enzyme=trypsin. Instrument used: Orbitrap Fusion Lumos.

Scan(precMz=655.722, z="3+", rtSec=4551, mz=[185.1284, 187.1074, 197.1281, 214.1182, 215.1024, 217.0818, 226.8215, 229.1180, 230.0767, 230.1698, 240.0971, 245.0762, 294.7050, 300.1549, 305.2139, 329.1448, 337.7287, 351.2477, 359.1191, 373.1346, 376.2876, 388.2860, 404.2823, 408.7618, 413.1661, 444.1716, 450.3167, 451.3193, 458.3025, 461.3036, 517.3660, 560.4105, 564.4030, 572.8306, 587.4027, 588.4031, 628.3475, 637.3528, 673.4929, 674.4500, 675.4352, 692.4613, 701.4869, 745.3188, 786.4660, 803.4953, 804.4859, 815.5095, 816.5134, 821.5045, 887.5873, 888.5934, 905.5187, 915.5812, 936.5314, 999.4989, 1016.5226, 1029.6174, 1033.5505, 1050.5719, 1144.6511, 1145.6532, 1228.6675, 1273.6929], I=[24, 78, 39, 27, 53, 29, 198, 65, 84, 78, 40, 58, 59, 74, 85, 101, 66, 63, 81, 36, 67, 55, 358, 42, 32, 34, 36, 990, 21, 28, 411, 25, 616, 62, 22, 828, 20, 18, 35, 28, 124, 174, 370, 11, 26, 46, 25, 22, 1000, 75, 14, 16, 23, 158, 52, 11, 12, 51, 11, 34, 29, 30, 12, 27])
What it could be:
1. (+304.21)-VIAIDVNDEQLK(+304.21) (near certain)
Modified residues: a TMTpro tag on the N-terminus and a TMTpro tag on K12
Elemental formula: C75[13C]14H151N17[15N]4O27
Theoretical neutral mass: 1964.1439 Da
Explained intensity: 86%
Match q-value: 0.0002
Precursor neutral mass: 1964.144 Da
Ions assigned: {"b5": 816.5134, "y1": 451.3193, "b3": 588.4031, "y2": 564.4030, "b2": 517.3660, "b4": 701.4869, "b1": 404.2823, "y3": 692.4613, "b6": 915.5812, "y3-NH3": 675.4352, "DVN internal": 329.1448, "whole tag": 305.2139, "ND internal": 230.0767, "NDE internal": 359.1191, "DV-CO internal": 187.1074, "y4": 821.5045, "AID internal": 300.1549, "a1": 376.2876, "ID internal": 229.1180, "DE internal": 245.0762, "DV internal": 215.1024, "y5": 936.5314, "b7": 1029.6174, "y4-H2O": 803.4953, "DEQ internal": 373.1346, "a4": 673.4929, "DVND internal": 444.1716, "y6": 1050.5719, "b8 iso1": 1145.6532, "b8": 1144.6511, "DE-CO internal": 217.0818, "y3-H2O": 674.4500, "VN internal": 214.1182, "b9": 1273.6929, "a3": 560.4105, "IA internal": 185.1284, "a6": 887.5873, "y6-NH3": 1033.5505}